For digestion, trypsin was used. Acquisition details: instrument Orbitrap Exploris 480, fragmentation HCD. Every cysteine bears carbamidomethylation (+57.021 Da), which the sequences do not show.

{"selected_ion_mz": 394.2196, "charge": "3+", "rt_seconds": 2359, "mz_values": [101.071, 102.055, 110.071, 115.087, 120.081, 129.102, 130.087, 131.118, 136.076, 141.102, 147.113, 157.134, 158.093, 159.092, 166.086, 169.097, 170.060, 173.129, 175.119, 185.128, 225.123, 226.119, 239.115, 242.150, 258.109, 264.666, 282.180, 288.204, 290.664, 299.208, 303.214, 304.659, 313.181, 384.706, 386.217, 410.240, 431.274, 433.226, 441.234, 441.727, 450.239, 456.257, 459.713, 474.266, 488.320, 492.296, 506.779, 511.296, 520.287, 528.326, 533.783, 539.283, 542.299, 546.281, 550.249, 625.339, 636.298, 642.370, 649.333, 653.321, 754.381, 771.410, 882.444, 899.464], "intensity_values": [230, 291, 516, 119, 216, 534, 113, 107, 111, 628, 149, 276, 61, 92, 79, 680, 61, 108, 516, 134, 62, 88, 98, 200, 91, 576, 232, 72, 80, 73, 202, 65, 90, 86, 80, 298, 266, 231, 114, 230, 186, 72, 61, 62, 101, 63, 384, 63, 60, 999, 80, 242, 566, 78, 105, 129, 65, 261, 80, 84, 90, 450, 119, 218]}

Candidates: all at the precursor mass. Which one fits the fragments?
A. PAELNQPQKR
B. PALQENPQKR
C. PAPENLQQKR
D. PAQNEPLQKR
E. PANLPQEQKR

PALQENPQKR, listed as B. In terms of matched b and y ions, the counts are 9 for A, 16 for B, 6 for C, 6 for D and 6 for E.

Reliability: high
Ion assignments: 101.071 (Q immonium), 102.055 (E immonium), 141.102 (a2), 157.134 (internal AL-CO), 158.093 (y1-NH3), 169.097 (b2), 175.119 (y1), 185.128 (internal AL), 226.119 (internal PQ), 242.150 (internal LQ), 258.109 (internal QE), 264.666 (y4^2+), 282.180 (b3), 303.214 (y2), 410.240 (b4), 431.274 (y3), 441.234 (y7-H2O^2+), 441.727 (y7-NH3^2+), 450.239 (y7^2+), 506.779 (y8^2+), 511.296 (y4-NH3), 528.326 (y4), 533.783 (y9-NH3^2+), 539.283 (b5), 542.299 (y9^2+), 625.339 (y5-NH3), 636.298 (b6-NH3), 642.370 (y5), 653.321 (b6), 754.381 (y6-NH3), 771.410 (y6), 882.444 (y7-NH3), 899.464 (y7)